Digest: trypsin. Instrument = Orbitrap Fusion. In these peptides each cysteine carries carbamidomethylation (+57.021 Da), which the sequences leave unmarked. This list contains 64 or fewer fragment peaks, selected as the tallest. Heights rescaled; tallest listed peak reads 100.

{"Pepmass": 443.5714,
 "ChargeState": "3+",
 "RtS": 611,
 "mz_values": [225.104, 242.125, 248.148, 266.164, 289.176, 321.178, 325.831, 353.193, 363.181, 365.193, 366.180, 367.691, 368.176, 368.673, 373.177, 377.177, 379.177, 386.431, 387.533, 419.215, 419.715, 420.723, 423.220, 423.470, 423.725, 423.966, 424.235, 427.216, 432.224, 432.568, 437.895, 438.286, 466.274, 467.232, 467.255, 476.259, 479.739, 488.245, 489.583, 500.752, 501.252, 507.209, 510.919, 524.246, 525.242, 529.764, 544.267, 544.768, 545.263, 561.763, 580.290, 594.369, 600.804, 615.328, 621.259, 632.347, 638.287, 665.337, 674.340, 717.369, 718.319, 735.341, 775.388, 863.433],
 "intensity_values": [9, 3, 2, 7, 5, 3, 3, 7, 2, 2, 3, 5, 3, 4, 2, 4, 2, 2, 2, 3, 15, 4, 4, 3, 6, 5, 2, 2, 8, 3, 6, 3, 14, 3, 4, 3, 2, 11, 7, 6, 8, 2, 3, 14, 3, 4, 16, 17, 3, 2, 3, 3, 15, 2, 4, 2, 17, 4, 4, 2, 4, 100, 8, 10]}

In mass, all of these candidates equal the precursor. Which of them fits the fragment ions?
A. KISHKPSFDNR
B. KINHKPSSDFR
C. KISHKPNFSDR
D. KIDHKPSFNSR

(C)
Matched b and y ions by option: 10 for A, 3 for B, 12 for C and 2 for D.

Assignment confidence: 99%
Peaks accounted for: y3 (377.177), y4 (524.246), y5 (638.287), y6 (735.341), y6 2+ (368.176), y7 (863.433), y7 2+ (432.224), y8 2+ (500.752), y9 2+ (544.267), y9 3+ (363.181), y10 2+ (600.804), b4 (466.274), b5 (594.369), y5-NH3 (621.259), y6-NH3 (718.319), y7-H2O 2+ (423.220), b5-NH3 2+ (289.176), precursor-NH3 3+ (437.895), int. SHK (353.193), y9 2+ M+1 (544.768)